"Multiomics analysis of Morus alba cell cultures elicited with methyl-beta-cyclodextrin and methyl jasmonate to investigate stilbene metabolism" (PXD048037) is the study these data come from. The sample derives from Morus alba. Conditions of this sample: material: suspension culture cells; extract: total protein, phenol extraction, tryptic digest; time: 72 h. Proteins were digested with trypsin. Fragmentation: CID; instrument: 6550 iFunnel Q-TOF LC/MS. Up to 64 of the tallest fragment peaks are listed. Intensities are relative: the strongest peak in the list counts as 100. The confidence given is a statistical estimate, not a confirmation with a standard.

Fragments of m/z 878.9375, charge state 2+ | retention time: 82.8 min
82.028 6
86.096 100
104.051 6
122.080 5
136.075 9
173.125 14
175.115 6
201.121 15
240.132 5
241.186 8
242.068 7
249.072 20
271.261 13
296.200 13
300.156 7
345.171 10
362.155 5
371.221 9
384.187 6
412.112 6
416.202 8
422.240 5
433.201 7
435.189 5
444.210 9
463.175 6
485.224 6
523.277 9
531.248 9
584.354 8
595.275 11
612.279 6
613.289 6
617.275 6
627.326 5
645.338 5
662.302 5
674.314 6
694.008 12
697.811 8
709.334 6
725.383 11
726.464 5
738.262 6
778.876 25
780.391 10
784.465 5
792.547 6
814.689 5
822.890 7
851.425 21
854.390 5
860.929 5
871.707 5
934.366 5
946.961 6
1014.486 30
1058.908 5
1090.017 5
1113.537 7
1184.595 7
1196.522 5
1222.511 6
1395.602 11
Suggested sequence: ISIGSDAVYAAEEYLR
Certainty: 0.90
Mods: none; Chemical formula: C78H121N19O27; Monoisotopic mass: 1755.8679 Da; Source protein: Imidazole glycerol phosphate synthase hisHF (L484_008077, W9R2X5); Location: 512-527; Neutral mass: 1755.860 Da
Fragment annotation: {"y1+ +R": 175.115, "y5+": 709.334, "y6+ +A": 780.391, "y7+ +A": 851.425, "y8+ +Y": 1014.486, "y9+ +V": 1113.537, "y10+ +A": 1184.595, "y14++": 778.876, "b2+ +IS": 201.121, "b4+ +IG": 371.221, "b3-H2O+": 296.200, "b8-H2O+": 725.383, "a2+": 173.125, "imm(L/I)": 86.096, "imm(Y)": 136.075}